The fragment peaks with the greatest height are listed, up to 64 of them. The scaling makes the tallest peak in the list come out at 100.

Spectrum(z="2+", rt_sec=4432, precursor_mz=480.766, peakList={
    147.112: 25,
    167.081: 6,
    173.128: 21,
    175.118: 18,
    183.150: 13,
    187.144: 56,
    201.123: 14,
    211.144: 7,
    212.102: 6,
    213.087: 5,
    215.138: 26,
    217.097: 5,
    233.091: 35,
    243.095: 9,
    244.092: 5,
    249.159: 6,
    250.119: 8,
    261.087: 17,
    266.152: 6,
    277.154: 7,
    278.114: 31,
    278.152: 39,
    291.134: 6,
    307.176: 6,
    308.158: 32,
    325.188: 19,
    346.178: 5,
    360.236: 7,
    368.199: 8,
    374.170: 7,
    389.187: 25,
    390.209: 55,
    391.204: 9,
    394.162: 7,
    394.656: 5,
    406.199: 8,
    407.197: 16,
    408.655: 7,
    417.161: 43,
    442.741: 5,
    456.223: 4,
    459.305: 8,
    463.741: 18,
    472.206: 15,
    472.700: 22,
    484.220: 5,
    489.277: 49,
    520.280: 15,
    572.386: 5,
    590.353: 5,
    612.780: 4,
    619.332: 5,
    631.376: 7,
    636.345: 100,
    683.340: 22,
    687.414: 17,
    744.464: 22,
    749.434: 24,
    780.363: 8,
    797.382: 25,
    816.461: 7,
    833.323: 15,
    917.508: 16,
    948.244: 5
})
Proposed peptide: NPLFVASGR (prob. 0.99)
Mods: none | Elemental formula: C43H69N13O12 | Cleavages seen: 5 of 8 | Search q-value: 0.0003 | Protein match: Adenylate cyclase (B9G79_17840, A0A1Z3NCW3) | Protein positions: 608-616 | Protein's organism: Bdellovibrio bacteriovorus | Observed mass: 959.517 Da | Residues whose order the peaks leave open: N1-P2, A6-G8
Marked peaks: 175.118 y1, 212.102 b2, 307.176 b3-H2O, 308.158 b3-NH3, 325.188 b3, 390.209 y4, 489.277 y5, 636.345 y6, 749.434 y7
Likely also present: YNYIEMK (2+), giving 147.112 y1, 278.114 b2, 278.152 y2, 407.197 y3, 520.280 y4, 683.340 y5, 797.382 y6

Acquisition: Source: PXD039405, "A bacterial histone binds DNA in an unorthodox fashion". Recorded for this sample: organism: Bdellovibrio bacteriovorus; material: cells; extract: whole cell extract; method: Q Exactive, HCD, 120 min gradient. The sample was digested using trypsin. Note that fragmentation was by HCD.